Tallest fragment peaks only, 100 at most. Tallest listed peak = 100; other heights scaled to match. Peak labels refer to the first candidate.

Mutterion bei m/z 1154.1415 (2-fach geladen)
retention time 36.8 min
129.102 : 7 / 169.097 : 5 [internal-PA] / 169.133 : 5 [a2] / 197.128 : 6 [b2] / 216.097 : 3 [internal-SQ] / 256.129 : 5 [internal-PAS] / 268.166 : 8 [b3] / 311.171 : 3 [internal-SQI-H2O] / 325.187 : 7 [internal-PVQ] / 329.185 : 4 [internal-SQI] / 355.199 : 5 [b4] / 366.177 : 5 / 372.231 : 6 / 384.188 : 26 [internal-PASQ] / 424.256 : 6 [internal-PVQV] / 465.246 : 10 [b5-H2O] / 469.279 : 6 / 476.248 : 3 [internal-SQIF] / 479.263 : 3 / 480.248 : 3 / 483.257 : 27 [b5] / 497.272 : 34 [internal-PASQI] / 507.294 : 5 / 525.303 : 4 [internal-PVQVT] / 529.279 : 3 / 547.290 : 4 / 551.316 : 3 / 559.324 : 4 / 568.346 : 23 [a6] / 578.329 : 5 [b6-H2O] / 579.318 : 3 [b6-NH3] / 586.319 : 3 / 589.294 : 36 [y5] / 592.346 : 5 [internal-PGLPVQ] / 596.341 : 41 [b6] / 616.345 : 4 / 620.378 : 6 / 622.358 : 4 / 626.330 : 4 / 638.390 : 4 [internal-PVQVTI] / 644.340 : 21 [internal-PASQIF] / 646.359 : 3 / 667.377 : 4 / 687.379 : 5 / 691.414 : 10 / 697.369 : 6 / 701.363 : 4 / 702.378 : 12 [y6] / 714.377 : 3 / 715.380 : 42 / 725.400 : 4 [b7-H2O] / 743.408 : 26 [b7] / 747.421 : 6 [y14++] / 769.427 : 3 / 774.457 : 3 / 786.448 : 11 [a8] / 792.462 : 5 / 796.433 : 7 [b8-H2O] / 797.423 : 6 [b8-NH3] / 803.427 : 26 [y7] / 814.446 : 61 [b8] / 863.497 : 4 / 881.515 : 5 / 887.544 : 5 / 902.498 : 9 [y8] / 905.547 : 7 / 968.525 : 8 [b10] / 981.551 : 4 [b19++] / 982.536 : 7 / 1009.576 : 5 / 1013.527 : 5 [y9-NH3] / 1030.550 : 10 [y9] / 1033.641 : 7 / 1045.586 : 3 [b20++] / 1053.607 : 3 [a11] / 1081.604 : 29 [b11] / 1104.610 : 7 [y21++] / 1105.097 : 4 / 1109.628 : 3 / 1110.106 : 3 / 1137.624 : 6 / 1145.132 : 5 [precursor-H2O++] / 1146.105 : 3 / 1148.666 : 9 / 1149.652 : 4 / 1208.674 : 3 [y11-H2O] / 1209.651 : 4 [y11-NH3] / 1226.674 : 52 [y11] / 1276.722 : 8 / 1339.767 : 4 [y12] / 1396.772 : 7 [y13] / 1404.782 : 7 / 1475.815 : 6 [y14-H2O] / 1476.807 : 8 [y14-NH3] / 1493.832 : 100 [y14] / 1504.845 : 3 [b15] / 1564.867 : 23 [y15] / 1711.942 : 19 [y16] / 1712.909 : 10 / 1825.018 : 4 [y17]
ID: VPASQIFAPGLPVQVTIKDQQA
Reliability: 99%
Chemical formula: C105H171N27O31; Theoretical neutral mass: 2306.2634 Da; Error: +2.2 ppm; Share of listed intensity explained: 75%; Cleavages seen: 18 of 21; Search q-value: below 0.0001; Protein match: HlyD family efflux transporter periplasmic adaptor subunit (Amuc_0694, B2UPZ6); Residues: 373-394; Measured neutral mass: 2306.268 Da; Residues the ladder does not order: P12-V13, K18-D19, Q21-A22

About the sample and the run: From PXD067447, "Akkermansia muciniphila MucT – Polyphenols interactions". The sample is from Akkermansia muciniphila ATCC BAA-835. Cleavage enzyme: trypsin. The mass spectrometer used was Orbitrap Exploris 480, with HCD as the fragmentation method.